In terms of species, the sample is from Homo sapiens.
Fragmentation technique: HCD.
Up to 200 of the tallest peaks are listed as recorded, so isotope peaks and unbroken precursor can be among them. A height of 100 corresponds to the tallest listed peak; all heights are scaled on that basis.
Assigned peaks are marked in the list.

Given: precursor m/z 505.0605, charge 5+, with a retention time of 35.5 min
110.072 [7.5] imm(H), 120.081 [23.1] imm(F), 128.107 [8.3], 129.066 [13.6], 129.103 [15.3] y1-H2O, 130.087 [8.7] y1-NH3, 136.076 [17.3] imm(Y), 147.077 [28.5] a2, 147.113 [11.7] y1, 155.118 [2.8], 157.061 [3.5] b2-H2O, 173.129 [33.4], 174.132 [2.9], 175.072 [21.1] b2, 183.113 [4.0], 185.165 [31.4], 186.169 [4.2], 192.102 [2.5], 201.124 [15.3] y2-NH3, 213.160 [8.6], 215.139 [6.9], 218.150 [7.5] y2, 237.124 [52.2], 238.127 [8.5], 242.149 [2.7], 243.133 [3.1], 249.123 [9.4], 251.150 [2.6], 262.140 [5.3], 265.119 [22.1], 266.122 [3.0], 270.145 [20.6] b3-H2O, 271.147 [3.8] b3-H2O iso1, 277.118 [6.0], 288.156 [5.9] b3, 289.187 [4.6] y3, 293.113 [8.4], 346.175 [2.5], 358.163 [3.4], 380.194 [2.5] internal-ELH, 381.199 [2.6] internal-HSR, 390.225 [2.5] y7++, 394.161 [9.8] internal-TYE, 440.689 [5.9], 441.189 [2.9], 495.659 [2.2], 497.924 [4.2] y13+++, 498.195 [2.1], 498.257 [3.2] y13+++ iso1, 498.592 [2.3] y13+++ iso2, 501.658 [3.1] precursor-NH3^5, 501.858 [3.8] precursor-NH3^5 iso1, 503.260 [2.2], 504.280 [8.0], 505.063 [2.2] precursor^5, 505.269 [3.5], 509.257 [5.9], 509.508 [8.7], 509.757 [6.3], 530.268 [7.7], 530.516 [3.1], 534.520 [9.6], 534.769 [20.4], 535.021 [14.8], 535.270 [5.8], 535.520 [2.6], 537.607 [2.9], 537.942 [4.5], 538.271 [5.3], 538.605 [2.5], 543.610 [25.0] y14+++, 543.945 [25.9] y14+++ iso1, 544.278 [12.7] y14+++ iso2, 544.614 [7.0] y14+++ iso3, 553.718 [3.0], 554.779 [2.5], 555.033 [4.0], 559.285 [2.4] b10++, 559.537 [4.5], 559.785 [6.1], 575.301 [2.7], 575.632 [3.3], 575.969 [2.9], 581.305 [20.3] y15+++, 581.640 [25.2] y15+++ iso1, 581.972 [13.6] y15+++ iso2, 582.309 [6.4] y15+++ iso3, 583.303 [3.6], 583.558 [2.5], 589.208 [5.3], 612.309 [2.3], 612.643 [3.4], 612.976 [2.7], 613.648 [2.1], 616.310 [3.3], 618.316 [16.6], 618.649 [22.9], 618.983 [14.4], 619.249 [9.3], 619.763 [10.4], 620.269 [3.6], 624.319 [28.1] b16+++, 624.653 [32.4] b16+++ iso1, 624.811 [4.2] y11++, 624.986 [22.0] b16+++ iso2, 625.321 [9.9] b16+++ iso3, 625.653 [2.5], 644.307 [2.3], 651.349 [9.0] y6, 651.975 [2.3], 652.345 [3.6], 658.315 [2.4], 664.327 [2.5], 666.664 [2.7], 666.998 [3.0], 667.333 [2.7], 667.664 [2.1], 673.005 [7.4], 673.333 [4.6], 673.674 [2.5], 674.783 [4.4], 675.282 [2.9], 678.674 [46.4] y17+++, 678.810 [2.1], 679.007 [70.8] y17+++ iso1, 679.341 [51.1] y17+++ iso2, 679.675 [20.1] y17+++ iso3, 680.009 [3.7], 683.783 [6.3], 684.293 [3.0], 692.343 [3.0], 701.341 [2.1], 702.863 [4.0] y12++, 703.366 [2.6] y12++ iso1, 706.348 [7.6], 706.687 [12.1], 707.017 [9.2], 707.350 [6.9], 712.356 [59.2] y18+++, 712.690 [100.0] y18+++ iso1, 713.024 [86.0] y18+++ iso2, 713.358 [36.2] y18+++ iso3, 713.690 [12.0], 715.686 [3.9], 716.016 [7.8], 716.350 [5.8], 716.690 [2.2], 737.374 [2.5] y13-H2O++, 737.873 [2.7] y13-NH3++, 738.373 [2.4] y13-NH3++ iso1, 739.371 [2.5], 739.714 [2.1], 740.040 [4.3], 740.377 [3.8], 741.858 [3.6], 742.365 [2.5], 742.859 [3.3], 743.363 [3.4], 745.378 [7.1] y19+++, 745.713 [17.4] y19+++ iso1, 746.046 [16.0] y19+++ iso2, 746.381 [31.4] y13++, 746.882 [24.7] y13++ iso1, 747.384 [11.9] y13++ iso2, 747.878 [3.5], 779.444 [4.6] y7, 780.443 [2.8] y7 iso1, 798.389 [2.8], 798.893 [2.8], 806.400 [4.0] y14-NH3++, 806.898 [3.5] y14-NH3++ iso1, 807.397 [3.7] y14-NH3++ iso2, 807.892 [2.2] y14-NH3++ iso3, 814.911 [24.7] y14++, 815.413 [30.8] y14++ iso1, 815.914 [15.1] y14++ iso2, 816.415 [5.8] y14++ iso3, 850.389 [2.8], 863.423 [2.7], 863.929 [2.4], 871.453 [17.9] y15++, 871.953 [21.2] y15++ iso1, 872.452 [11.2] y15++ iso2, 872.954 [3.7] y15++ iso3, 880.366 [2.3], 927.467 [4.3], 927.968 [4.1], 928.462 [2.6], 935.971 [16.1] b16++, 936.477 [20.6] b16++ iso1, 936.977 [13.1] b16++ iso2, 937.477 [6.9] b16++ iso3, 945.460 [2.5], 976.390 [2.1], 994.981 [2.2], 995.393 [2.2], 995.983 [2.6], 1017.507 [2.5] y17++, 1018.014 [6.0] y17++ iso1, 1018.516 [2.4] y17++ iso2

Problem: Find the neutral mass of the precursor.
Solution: 2520.266 Da, i.e. (m/z − 1.00728) × 5.

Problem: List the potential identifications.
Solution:
#1 SSLVTYELHSRPEQDKFSQAAK 99%

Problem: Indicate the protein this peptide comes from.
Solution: Dynactin subunit 2 (DCTN2, Q13561), residues 202 to 223.

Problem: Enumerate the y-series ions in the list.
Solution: y1, y2, y3, y6, y7, y11, y12, y13, y14, y15, y17, y18 and y19.